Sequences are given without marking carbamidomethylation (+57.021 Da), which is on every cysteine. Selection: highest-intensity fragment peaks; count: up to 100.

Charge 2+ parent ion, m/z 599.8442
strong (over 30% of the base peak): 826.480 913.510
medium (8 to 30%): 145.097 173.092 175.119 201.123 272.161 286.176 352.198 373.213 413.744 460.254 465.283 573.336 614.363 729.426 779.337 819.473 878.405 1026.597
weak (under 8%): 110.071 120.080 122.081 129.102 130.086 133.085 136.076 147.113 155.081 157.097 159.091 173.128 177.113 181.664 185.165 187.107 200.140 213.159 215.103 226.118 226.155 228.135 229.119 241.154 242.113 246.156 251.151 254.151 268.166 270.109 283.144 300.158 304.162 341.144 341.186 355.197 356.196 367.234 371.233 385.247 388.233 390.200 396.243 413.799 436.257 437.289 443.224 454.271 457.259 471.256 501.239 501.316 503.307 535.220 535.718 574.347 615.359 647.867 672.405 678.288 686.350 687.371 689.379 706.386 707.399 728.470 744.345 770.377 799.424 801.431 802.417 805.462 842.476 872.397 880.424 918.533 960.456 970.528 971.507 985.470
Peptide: TALSPGVLSPTR
Estimated confidence: very high, 99%
Modifications: none; Chemical formula: C52H91N15O17; Theoretical neutral mass: 1197.6717 Da; Explained intensity: 41%; Cleavages seen: 8 of 11; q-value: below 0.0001; Protein match: Methionine aminopeptidase 2 (map, P9WK19); Neutral mass: 1197.674 Da
Peak labels: GV-CO internal = 129.102, a2+ = 145.097, b2-H2O+ = 155.081, GV internal = 157.097, b2+ = 173.092, LS-CO internal = 173.128, y1+ = 175.119, VL-CO internal = 185.165, LS internal = 201.123, VL internal = 213.159, SPG internal = 242.113, PGV internal = 254.151, b3-H2O+ = 268.166, ALS internal = 272.161, b3+ = 286.176, b4-H2O+ = 355.197, y3-NH3+ = 356.196, PGVL internal = 367.234, y8++ = 413.744, y4-NH3+ = 443.224, y9++ = 457.259, y4+ = 460.254, y5+ = 573.336, y6+ = 672.405, y7+ = 729.426, y9+ = 913.510, y10+ = 1026.597
Probably mixed in: LTHIPSGIVVTCQNEK (3+), giving y1+ = 147.113, b3+ = 352.198, y3+ = 390.200, b4+ = 465.283, y5+ = 678.288, b7+ = 706.386, y6+ = 779.337, b8+ = 819.473, y7+ = 878.405

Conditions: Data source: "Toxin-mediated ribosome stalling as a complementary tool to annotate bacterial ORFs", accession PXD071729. The specimen is from Mycobacterium tuberculosis H37Rv. Protein digestion was performed with trypsin. Data were collected on Orbitrap Eclipse.